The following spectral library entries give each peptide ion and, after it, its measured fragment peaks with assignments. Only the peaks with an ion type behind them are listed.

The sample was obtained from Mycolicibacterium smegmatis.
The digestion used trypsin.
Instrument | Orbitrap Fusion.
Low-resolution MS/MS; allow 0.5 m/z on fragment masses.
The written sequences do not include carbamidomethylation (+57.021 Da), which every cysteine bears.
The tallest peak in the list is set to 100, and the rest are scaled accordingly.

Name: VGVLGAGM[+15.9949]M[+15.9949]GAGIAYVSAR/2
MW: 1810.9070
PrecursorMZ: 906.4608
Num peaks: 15
129.12 100 a2+
175.15 78 y1+
229.11 19 y2-NH3+
256.06 55 b3+
333.20 56 y3+
341.34 20 a4+
432.21 37 y4+
595.37 31 y5+
666.38 65 y6+
667.33 23 y6+ isotope
779.06 23 y16++
836.49 59 y8+
837.44 27 y8+ isotope
964.58 78 y10+
965.73 35 y10+ isotope
Estimated probability: 99%

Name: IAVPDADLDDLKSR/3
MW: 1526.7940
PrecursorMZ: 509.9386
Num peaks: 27
157.10 36 y1-H2O+ or a2+
175.14 22 y1+
185.10 100 b2+
252.30 8 y4++
262.18 16 y2+
284.13 19 b3+
309.75 8 y5++
390.20 18 y3+
423.86 8 y7++
481.26 8 y8++
503.39 24 y4+
516.82 26 y9++
574.31 18 y10++
614.00 11 y11-H2O++
618.36 17 y5+
619.30 6 y5+ isotope
623.02 68 y11++
733.40 29 y6+
734.34 12 y6+ isotope
846.49 24 y7+
847.53 11 y7+ isotope
961.50 17 y8+
962.48 6 y8+ isotope
1032.60 27 y9+
1033.62 10 y9+ isotope
1147.60 22 y10+
1148.61 17 y10+ isotope
Estimated probability: 99%